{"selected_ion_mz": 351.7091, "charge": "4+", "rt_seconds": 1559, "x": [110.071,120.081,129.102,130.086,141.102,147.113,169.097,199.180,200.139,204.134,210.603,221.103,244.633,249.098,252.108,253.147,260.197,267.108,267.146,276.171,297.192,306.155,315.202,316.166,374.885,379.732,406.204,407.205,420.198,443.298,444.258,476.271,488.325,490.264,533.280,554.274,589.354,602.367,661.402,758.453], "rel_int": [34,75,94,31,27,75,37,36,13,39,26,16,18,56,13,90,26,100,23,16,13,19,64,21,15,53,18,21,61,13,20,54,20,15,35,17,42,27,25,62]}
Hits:
1. IPAHNIPAFKPAK | 99%
Theoretical neutral mass: 1402.8085 Da | Intensity explained: 51% | Backbone bonds with an ion: 7 of 12 | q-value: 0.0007 | Order not shown by the fragments: I1-A3, H4-N5, A8-F9, P11-A12
Peak assignments: 147.11: y1+, 315.20: y3+, 443.30: y4+, 661.40: y6+, 758.45: y7+, 379.73: y7++, 374.89: y10+++, 533.28: b5+, 267.15: b5++, 129.10: y1-H2O+, 130.09: y1-NH3+, 200.14: y2-H2O+, 297.19: y3-H2O+, 306.16: PAH internal, 316.17: PAF internal, 420.20: PAHN internal, 444.26: PAFK internal, 110.07: imm H, 120.08: imm F

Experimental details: The origin of the sample is Maribacter sp. MAR_2009_72. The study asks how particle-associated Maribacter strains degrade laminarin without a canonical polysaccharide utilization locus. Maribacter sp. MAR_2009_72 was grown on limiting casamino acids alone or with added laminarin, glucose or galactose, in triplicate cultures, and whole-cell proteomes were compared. Conditions of this sample: strain: MAR_2009_72 (DSM 29384); material: cells; medium: HaHa_100V with 0.3 g/L casamino acids; treatment: galactose; dose: 2 g/L; time: harvest at OD600 0.25. The digest was prepared with trypsin. These are HCD spectra acquired on Q Exactive HF.